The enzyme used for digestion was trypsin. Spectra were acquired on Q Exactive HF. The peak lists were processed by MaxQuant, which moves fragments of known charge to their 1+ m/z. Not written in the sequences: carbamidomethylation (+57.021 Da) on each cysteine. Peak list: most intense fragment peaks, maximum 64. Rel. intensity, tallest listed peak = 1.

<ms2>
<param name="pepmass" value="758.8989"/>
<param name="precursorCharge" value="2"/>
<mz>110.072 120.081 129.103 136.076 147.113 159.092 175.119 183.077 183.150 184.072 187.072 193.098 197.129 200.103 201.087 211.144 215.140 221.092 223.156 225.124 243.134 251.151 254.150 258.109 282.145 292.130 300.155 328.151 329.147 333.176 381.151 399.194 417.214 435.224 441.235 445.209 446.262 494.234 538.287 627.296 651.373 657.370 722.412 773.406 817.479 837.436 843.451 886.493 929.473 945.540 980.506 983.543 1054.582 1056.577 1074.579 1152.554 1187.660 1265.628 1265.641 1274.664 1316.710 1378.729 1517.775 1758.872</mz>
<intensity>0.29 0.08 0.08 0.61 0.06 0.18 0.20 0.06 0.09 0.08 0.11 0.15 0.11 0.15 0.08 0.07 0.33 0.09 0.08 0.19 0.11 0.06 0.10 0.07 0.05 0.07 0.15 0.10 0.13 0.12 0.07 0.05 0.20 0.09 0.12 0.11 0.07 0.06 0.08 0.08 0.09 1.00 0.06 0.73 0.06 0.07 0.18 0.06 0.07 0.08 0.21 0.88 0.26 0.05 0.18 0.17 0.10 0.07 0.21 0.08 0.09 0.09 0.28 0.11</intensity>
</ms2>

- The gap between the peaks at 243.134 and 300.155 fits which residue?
  The gap comes to 57.021. The residue that fits is glycine (G), residue mass 57.021.

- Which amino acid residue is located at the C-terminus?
  Lysine, written K.

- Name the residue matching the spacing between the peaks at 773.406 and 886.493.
  gap=113.087; residue=leucine or isoleucine (L/I); residue mass=113.084

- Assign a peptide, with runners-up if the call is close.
  * ELGYAPLPTEIADK (99%)

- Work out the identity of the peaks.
  147.113: y1 +K | 333.176: y3 +AD | 446.262: y4 +I | 773.406: y7 +PTE | 886.493: y8 +L | 983.543: y9 +P | 1054.582: y10 +A | 1274.664: y12 +GY | 243.134: b2 +EL | 300.155: b3 +G | 129.103: y1-H2O | 225.124: b2-H2O | 282.145: b3-H2O | 445.209: b4-H2O | 215.140: a2 | 292.130: int GYA | 328.151: int PTE | 441.235: int LPTE | 538.287: int PLPTE | 627.296: int PTEIAD | 651.373: int PLPTEI | 136.076: Y immonium

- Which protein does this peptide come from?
  Phosphate-binding protein (pstS1, A0ABY3Z5U7), residues 353 to 366.

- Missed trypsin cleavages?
  Missed sites: 0.

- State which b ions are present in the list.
  b2 and b3.